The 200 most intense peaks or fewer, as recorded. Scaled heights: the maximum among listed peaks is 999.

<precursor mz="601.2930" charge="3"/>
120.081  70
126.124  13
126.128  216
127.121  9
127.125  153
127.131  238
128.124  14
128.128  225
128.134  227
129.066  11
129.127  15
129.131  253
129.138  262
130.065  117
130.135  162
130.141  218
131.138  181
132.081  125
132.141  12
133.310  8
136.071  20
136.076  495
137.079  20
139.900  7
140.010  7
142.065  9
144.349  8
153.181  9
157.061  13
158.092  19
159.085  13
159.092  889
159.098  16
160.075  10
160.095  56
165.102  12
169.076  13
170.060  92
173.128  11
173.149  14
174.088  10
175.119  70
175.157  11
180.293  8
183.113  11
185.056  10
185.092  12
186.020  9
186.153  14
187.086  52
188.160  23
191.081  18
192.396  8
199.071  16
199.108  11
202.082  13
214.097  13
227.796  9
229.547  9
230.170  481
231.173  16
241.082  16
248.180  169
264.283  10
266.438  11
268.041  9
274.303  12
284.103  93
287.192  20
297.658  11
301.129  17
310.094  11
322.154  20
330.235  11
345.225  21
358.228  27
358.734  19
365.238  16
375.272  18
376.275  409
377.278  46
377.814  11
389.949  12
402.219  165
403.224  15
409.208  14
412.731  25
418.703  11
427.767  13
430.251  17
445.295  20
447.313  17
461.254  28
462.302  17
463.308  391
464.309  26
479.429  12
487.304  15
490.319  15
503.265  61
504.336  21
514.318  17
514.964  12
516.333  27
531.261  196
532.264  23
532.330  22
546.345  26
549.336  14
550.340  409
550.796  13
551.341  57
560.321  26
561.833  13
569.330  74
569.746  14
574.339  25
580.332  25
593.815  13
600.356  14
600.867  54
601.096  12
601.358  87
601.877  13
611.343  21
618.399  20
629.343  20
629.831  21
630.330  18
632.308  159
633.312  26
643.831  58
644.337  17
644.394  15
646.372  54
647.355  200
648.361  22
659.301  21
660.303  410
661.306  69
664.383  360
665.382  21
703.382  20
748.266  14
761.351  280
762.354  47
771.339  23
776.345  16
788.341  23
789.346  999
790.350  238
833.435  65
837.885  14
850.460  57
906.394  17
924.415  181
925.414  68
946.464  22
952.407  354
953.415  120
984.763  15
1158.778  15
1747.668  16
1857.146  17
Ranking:
1. (tmt)-GDEEEYWNSSK(tmt) [0.99]
PTMs: a TMT 6/10/11-plex tag on the N-terminus and a TMT 6/10/11-plex tag on K11; Precursor error: -0.0 ppm; Backbone bonds with an ion: 10 of 10; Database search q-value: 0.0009; Source protein: Spermatogenesis-defective protein 39 homolog (VIPAS39, Q9H9C1); Protein positions: 6-16; Neutral mass: 1800.857 Da; Order not fixed by the main ion series: none
Peak assignments: {"376.275": "y1", "463.308": "y2", "550.340": "y3", "664.383": "y4", "850.460": "y5", "287.192": "b1", "402.219": "b2", "531.261": "b3", "660.303": "b4", "789.346": "b5", "952.407": "b6", "445.295": "y2-H2O", "532.330": "y3-H2O", "646.372": "y4-H2O", "647.355": "y4-NH3", "833.435": "y5-NH3", "771.339": "b5-H2O", "503.265": "a3", "632.308": "a4", "761.351": "a5", "924.415": "a6", "174.088": "internal NS-CO", "202.082": "internal NS", "301.129": "internal WN", "136.076": "imm Y", "159.092": "imm W", "230.170": "tag ion", "126.124": "reporter", "126.128": "reporter", "127.121": "reporter", "127.125": "reporter", "127.131": "reporter", "128.124": "reporter", "128.128": "reporter", "128.134": "reporter", "129.127": "reporter", "129.131": "reporter", "129.138": "reporter", "130.135": "reporter", "130.141": "reporter", "131.138": "reporter", "132.141": "reporter M+1", "137.079": "imm Y M+1", "160.095": "imm W M+1", "231.173": "tag ion M+1", "377.278": "y1 M+1", "403.224": "b2 M+1", "464.309": "y2 M+1", "532.264": "b3 M+1", "551.341": "y3 M+1", "633.312": "a4 M+1", "648.361": "y4-NH3 M+1", "661.306": "b4 M+1", "665.382": "y4 M+1", "762.354": "a5 M+1", "790.350": "b5 M+1", "925.414": "a6 M+1", "953.415": "b6 M+1"}

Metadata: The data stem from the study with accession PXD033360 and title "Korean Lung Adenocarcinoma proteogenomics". Sample origin: Homo sapiens. Experimental condition: material: lung tissue; clinical group: never-smoker lung adenocarcinoma without EGFR or ALK alteration; extract: tryptic peptides, high-pH reversed-phase fraction, global proteome; fraction: 12. Proteins were digested with trypsin. The spectra come from Q Exactive, and fragmentation was by HCD.